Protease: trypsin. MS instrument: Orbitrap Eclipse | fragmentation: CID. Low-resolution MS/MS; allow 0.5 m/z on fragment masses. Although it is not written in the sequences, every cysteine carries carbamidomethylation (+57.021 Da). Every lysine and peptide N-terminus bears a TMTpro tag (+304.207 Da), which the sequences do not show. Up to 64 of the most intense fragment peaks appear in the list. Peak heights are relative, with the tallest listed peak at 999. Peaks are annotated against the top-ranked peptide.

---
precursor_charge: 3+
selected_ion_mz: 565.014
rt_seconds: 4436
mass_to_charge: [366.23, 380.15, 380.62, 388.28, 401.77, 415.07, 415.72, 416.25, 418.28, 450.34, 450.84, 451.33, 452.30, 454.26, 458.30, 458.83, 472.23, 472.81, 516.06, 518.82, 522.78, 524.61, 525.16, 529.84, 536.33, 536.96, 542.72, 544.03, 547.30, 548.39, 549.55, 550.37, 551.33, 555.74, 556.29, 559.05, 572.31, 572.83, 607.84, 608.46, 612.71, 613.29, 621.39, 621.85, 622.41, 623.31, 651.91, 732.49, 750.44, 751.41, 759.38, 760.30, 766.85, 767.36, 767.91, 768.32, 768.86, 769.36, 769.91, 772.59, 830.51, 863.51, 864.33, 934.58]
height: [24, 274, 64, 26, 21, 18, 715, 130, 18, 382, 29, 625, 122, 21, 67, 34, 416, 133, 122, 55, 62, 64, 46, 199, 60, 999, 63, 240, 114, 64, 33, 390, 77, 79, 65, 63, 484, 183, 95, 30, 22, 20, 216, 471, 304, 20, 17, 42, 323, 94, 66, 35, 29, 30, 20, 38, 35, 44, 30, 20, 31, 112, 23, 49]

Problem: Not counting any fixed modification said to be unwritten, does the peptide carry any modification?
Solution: No modifications to list.

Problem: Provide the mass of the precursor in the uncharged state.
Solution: Result 1692.020 Da; calc: (m/z − 1.00728) × 3.

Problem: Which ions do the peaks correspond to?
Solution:
380.15 → b4++
415.72 → b5++
451.33 → y1
472.23 → b6++
536.33 → y7++
536.96 → b7++
550.37 → y2
551.33 → y2 13C
572.31 → b8++
621.39 → y3
621.85 → b9++ or y9++
622.41 → b3
623.31 → b3 13C
732.49 → y4-H2O
750.44 → y4
751.41 → y4 13C
759.38 → b4
760.30 → b4 13C
830.51 → b5
863.51 → y5
864.33 → y5 13C
934.58 → y6

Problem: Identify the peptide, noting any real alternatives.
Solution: FGLHAIEAVK (99%)

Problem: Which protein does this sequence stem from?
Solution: Pyrophosphate--fructose 6-phosphate 1-phosphotransferase (pfp, A0A291Q5P3), residues 290 to 299.

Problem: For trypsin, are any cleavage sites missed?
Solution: No missed sites.

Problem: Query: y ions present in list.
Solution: y1, y2, y3, y4, y5, y6 and y7.

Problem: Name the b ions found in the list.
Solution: b3, b4, b5, b6, b7 and b8.